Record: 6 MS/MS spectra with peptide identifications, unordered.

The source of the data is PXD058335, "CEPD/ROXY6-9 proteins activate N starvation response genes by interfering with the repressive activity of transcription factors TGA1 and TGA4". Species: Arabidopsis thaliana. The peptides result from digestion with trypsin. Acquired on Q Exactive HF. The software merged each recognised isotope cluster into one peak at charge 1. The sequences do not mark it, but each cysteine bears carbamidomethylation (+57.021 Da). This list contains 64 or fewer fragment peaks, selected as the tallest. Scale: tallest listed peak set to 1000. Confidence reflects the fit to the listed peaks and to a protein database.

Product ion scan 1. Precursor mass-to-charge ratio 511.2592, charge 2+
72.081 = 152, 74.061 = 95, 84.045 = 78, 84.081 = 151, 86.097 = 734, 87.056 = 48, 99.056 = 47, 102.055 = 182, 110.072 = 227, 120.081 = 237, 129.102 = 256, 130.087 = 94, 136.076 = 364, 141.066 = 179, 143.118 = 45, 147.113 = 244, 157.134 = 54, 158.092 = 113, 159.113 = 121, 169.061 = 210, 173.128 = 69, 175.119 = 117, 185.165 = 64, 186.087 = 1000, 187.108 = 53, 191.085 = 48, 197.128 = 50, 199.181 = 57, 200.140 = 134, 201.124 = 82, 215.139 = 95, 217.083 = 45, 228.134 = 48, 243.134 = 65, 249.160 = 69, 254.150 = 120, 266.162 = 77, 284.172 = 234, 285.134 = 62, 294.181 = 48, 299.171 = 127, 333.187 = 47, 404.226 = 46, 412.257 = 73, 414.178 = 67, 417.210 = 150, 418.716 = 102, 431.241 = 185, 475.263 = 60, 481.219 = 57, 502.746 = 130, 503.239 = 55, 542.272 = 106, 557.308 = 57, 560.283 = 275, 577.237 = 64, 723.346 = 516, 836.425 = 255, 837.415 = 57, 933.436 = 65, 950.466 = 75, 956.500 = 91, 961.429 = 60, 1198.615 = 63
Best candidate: ANLYEFHK
Est. probability: 99%
Calculated mass: 1020.5029 Da; Bond coverage: 7 of 7; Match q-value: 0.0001
Annotation: imm E-H2O 84.05, imm K-NH3 84.08, imm L/I 86.10, imm N 87.06, imm E 102.06, imm H 110.07, imm F 120.08, y1-H2O 129.10, y1-NH3 130.09, imm Y 136.08, y1 147.11, a2 158.09, b2-NH3 169.06, b2 186.09, int NL-CO 200.14, int NL 228.13, y2-H2O 266.16, y2 284.17, int FH 285.13, b3 299.17, int EFH 414.18, y6++ 418.72, y3 431.24, precursor-NH3++ 502.75, y4-H2O 542.27, y4 560.28, int YEFH 577.24, y5 723.35, y6 836.43, y7 950.47

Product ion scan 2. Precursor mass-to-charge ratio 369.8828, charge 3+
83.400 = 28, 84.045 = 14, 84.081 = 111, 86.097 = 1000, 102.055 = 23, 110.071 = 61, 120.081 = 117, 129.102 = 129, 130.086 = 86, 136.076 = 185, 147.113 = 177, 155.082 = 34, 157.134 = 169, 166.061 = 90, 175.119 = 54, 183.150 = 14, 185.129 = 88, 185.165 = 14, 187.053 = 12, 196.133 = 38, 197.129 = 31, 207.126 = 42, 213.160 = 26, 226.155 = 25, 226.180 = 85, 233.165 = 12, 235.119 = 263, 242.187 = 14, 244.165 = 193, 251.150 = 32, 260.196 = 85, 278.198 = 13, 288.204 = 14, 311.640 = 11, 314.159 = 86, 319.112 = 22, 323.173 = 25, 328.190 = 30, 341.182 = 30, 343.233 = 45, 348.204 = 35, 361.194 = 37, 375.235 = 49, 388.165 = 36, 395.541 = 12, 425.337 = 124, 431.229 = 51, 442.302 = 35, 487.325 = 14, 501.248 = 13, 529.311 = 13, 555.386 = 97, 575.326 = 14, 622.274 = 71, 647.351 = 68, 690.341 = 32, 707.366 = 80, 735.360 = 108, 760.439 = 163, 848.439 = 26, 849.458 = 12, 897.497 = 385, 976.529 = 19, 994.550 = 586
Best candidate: IPHICNILK
Est. probability: 99%
Calculated mass: 1106.6270 Da; Bond coverage: 8 of 8; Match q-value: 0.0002
Annotation: imm K-NH3 84.08, imm L/I 86.10, imm H 110.07, y1-H2O 129.10, y1-NH3 130.09, y1 147.11, a2 183.15, int PH-CO 207.13, int PH 235.12, y2-H2O 242.19, y4++ 244.17, int HI 251.15, y2 260.20, b3 348.20, int ICN 388.17, y4 487.33, int ICNI 501.25, int PHICN 622.27, y5 647.35, a6 707.37, b6 735.36, y6 760.44, b7 848.44, y7 897.50, y8 994.55

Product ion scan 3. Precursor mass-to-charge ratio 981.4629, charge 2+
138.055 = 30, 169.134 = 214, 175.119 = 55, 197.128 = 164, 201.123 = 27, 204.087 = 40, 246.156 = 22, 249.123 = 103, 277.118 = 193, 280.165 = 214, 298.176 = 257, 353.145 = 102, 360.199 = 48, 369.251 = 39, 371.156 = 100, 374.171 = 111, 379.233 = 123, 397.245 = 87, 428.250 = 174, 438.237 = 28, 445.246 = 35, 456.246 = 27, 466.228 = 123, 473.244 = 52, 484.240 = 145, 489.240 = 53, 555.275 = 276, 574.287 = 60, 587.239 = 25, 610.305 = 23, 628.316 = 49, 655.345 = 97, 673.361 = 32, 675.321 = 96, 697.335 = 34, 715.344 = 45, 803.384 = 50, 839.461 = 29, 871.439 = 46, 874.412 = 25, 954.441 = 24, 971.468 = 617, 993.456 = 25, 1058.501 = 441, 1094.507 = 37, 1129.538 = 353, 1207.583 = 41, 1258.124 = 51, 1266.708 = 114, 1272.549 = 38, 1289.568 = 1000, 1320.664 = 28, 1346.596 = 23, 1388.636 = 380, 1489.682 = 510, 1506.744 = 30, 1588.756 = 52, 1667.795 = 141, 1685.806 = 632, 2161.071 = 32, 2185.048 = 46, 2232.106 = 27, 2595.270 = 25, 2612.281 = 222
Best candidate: FEPVTVCASPAQWENAR
Est. probability: 99%
Calculated mass: 1960.9101 Da; Bond coverage: 15 of 16; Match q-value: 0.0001
Annotation: int PV-CO 169.13, y1 175.12, int PV 197.13, int VT 201.12, y2 246.16, a2 249.12, b2 277.12, int PVT-H2O 280.17, int PVT 298.18, y3 360.20, b3 374.17, int PVTV 397.25, a4 445.25, b4 473.24, y4 489.24, b5 574.29, int PVTVCA 628.32, b6-H2O 655.35, b6 673.36, y5 675.32, y6 803.38, y7 874.41, y8-NH3 954.44, y8 971.47, y9 1058.50, y10 1129.54, y11-NH3 1272.55, y11 1289.57, y12 1388.64, y13 1489.68, y14 1588.76, y15-H2O 1667.80, y15 1685.81

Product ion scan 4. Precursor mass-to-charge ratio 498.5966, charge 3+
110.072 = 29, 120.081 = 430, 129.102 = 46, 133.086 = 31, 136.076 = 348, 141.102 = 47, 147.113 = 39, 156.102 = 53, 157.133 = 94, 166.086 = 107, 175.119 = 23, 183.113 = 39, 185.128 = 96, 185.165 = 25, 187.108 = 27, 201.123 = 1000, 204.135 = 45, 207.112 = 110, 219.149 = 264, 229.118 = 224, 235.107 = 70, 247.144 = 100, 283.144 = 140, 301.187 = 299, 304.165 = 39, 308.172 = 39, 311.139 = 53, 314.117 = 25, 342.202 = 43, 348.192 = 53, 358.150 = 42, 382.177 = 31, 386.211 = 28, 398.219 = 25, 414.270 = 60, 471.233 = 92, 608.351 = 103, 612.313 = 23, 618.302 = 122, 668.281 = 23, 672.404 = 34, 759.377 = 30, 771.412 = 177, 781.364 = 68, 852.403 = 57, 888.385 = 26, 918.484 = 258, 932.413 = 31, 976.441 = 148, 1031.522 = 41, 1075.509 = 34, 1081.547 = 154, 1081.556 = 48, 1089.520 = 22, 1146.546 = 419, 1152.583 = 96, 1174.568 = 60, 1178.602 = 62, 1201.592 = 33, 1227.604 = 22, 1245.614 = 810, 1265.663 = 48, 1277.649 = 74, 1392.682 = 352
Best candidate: DILAYFYGHLPGK
Est. probability: 99%
Calculated mass: 1492.7715 Da; Bond coverage: 10 of 12; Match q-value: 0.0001
Annotation: imm H 110.07, imm F 120.08, y1-H2O 129.10, imm Y 136.08, y1 147.11, int LA-CO 157.13, int LA 185.13, y2-NH3 187.11, a2 201.12, y2 204.14, int AY-CO 207.11, b2 229.12, int AY 235.11, int YF-CO 283.14, y3 301.19, int GHL 308.17, int YF 311.14, b3 342.20, int LAY 348.19, int YGH 358.15, int AYF 382.18, y7++ 386.21, y4 414.27, int YGHL 471.23, y6 608.35, y7 771.41, y8 918.48, y9 1081.55, y10 1152.58, y11 1265.66

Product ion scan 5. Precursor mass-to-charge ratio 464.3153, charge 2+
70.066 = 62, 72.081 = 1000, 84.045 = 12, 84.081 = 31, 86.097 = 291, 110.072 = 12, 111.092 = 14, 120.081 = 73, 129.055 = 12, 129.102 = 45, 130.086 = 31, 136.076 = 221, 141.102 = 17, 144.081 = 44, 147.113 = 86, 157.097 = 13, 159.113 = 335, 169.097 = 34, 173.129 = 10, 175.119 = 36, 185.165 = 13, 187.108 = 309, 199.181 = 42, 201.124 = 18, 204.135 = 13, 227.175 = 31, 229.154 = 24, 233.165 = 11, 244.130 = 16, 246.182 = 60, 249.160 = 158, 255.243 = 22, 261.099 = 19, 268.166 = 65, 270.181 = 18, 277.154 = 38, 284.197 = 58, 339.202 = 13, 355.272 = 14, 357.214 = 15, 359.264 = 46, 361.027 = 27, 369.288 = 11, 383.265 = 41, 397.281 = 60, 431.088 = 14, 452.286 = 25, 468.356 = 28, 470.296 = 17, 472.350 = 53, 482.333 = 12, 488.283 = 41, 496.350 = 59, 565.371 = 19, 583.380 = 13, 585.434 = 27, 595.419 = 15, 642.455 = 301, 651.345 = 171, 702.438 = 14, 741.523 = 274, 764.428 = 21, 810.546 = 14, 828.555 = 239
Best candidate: VKDILLVK
Est. probability: 99%
Calculated mass: 926.6165 Da; Bond coverage: 6 of 7; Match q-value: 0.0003; Species: Arabidopsis thaliana
Annotation: imm V 72.08, imm K-NH3 84.08, imm L/I 86.10, y1-H2O 129.10, y1-NH3 130.09, y1 147.11, y2-NH3 229.15, y2 246.18, int KDI 357.21, y3 359.26, int KDIL 470.30, y4 472.35, y5 585.43, y7-H2O 810.55, y7 828.56

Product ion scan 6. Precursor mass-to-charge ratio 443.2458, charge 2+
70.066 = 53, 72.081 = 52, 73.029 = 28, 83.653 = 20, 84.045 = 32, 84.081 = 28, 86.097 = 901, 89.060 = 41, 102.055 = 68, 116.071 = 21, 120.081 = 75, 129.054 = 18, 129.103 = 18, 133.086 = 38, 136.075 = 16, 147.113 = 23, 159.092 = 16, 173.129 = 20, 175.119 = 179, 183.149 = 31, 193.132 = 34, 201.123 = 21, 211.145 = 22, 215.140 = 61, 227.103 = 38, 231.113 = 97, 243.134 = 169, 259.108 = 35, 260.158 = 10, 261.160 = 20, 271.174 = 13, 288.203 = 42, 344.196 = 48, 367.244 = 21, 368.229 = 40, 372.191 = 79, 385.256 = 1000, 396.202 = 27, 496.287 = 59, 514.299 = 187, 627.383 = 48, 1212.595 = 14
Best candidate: (-17.03)-QFLEPIR
Est. probability: 99%
Calculated mass: 884.4756 Da; Bond coverage: 5 of 6; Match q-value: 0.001
Annotation: imm P 70.07, a1 84.05, imm L/I 86.10, imm E 102.06, imm F 120.08, y1 175.12, int PI-CO 183.15, int PI 211.15, int LE-CO 215.14, int EP 227.10, a2 231.11, int LE 243.13, b2 259.11, int FL 261.16, y2-NH3 271.17, y2 288.20, a3 344.20, y3-H2O 367.24, y3-NH3 368.23, b3 372.19, y3 385.26, y4-H2O 496.29, y4 514.30, y5 627.38